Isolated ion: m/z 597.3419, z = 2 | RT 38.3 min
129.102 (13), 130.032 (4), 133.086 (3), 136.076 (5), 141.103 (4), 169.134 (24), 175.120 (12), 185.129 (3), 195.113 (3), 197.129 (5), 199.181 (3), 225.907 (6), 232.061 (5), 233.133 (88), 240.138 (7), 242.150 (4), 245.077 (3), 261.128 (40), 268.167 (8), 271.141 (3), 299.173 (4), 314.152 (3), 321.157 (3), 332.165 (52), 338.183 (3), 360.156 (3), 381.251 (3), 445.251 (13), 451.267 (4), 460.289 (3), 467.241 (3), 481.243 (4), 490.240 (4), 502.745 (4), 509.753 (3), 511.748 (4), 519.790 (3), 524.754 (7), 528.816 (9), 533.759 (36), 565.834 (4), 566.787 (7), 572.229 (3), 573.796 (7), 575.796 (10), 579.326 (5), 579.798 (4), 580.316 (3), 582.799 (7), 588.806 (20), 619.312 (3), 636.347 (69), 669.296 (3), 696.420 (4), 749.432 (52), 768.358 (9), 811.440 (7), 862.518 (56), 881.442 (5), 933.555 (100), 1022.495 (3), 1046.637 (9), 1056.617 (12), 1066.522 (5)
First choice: M[Oxidation]IALIGQLYR
Probability: 99%
Modifications: oxidation on M1; Calculated monoisotopic mass: 1192.6638 Da; Error: +4.5 ppm; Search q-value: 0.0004; Residues the ladder does not order: none
Identified fragments: 136.076 (immonium Y); 175.120 (y1); 185.129 (int IA); 197.129 (b2-64); 233.133 (a2); 242.150 (int QL); 261.128 (b2); 268.167 (b3-64); 299.173 (int IGQ); 314.152 (b3-18); 321.157 (y2-17); 332.165 (b3); 338.183 (y2); 381.251 (b4-64); 445.251 (b4); 451.267 (y3); 579.326 (y4); 636.347 (y5); 749.432 (y6); 862.518 (y7); 933.555 (y8); 1046.637 (y9)

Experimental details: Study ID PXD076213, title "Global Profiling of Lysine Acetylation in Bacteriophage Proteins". The study profiles lysine acetylation across the proteome of the Acinetobacter baumannii phage vB_AbaM_DLP3. It compares purified phage particles with phage-infected host cells sampled 15 minutes after infection, and tests several protein solubilisation methods (urea, RapiGest, deoxycholate) to improve coverage. Digestion enzyme: trypsin. For these measurements the instrument was Q Exactive HF and fragmentation was done by HCD.